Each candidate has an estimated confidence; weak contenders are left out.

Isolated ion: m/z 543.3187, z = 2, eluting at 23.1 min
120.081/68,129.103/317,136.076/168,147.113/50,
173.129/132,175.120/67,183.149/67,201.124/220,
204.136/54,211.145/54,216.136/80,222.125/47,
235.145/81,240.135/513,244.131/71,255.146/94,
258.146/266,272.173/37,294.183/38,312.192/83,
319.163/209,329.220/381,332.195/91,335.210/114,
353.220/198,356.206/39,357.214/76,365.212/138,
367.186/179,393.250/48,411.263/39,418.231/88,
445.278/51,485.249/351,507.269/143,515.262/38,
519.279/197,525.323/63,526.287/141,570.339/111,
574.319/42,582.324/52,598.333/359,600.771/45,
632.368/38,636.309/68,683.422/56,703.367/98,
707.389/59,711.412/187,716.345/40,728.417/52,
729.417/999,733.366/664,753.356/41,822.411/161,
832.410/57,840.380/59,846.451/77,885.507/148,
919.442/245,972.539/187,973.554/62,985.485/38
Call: ISGVPITVN[+0.9840]GK
Probability correct: 99%
Modifications: deamidation on N9; Theoretical neutral mass: 1084.6128 Da; Precursor mass error: +9.2 ppm; Bonds covered: 10 of 10; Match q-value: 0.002; Protein: Inosine-5'-monophosphate dehydrogenase (guaB, A0A1M6CIL3); Residues: 121-131; Stretches of unproven order: none
Fragment assignments: 129.10: y1-H2O, 147.11: y1, 173.13: a2, 201.12: b2, 204.14: y2, 240.14: b3-H2O, 244.13: int(SGV), 258.15: b3, 294.18: int(PIT-H2O), 312.19: int(PIT), 319.16: y3, 329.22: a4, 356.21: y7-H2O++, 357.21: b4, 365.21: y7++, 411.26: int(VPIT), 418.23: y4, 519.28: y5, 526.29: int(PITVN[+0.9840]), 632.37: y6, 711.41: y7-H2O, 729.42: y7, 885.51: y9, 972.54: y10

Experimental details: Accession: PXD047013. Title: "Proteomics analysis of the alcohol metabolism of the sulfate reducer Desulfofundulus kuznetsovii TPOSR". Sample from Desulfofundulus sp. TPOSR. Sample conditions: strain: TPOSR (DSM 110707); genome: GCF_011393055.1; material: cells; treatment: lactate (20 mM) as electron donor; time: mid-exponential phase. Proteins were digested with trypsin. MS instrument: Orbitrap Exploris 480 | fragmentation: HCD.